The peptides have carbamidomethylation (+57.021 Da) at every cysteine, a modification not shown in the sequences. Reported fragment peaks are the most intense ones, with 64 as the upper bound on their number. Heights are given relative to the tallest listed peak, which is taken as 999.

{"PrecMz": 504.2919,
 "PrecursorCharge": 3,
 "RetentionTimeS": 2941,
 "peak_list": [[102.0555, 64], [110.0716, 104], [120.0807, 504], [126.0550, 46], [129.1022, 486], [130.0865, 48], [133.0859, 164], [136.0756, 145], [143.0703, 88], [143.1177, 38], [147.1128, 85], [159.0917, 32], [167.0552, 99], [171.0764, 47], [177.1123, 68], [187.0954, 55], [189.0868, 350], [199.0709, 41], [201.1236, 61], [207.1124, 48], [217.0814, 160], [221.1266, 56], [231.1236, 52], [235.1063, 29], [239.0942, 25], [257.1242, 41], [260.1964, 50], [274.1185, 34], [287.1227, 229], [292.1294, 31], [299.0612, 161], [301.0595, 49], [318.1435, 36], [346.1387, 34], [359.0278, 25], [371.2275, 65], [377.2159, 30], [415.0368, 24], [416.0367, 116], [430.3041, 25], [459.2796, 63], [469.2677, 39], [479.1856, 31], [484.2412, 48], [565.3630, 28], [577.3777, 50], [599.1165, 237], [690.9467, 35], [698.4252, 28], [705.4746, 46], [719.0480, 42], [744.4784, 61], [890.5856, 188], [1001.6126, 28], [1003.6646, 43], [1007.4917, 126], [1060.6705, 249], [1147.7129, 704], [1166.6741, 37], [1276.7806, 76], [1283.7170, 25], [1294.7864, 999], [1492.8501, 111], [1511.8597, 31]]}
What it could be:
1. DTFSGIGKKFGLLK: confident, 99%
Molecular formula: C71H115N17O19
Theoretical neutral mass: 1509.8555 Da
Intensity explained: 60%
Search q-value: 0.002
Neutral mass: 1509.854 Da
Stretches of unproven order: G7-K8, G11-L12
Identified fragments: {"147.1128": "y1", "260.1964": "y2", "430.3041": "y4", "577.3777": "y5", "705.4746": "y6", "890.5856": "y8", "1003.6646": "y9", "1060.6705": "y10", "1147.7129": "y11", "1294.7864": "y12", "698.4252": "y13 2+", "217.0814": "b2", "129.1022": "y1-H2O", "130.0865": "y1-NH3", "565.3630": "y11-H2O 2+", "1276.7806": "y12-H2O", "199.0709": "b2-H2O", "346.1387": "b3-H2O", "189.0868": "a2", "207.1124": "internal-FS-CO", "235.1063": "internal-FS", "274.1185": "internal-FSG-H2O", "292.1294": "internal-FSG", "120.0807": "imm(F)"}

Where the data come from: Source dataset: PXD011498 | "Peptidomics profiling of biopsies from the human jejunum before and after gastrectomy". This one is from Homo sapiens. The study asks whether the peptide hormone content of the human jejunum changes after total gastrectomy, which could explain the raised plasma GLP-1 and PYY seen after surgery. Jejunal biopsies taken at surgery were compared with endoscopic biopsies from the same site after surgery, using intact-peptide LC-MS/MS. Biopsies were homogenised in 6 M guanidine HCl, proteins were precipitated with 80% acetonitrile, and peptides were cleaned by HLB micro-elution SPE, then reduced and alkylated. Nano/normal-flow LC-MS/MS ran on a Q Exactive Plus with data-dependent acquisition; peptides were identified in Peaks. Experimental condition: material: jejunum biopsy tissue; extract: peptides, guanidine HCl homogenate, acetonitrile precipitation, HLB solid phase extraction, reduced and alkylated. The peptides were analyzed without enzymatic digestion.